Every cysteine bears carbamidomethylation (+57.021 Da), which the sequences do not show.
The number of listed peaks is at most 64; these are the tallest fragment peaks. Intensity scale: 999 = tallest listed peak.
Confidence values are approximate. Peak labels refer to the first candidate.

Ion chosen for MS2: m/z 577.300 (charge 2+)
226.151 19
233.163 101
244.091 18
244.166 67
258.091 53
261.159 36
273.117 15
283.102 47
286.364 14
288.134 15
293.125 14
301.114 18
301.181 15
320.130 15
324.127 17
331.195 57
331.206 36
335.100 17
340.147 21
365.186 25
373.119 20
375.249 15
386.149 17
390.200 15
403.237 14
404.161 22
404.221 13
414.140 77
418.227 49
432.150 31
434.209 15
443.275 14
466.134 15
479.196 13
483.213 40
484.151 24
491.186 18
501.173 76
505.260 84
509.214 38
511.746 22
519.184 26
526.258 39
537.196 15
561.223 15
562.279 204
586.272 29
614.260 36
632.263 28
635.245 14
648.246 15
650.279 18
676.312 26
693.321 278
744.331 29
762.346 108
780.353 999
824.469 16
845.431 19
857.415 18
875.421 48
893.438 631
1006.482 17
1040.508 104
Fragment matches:
y2 +PK: 244.166
y3 +S: 331.195
y4 +S: 418.227
y5 +S: 505.260
y6 +G: 562.279
y7 +M: 693.321
y8 +S: 780.353
y9 +I: 893.438
y10 +F: 1040.508
b2 +LF: 261.159
y8-H2O: 762.346
y9-H2O: 875.421
y10-H2O^2: 511.746
a2: 233.163
Rank 1: LFISMGSSSPK
Confidence in the match: very high
Competing matches: none
Calculated monoisotopic mass: 1152.5849 Da
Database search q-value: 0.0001

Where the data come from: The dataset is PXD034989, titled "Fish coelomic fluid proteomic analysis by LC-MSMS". Cleavage enzyme: trypsin. The spectra were recorded on timsTOF Pro.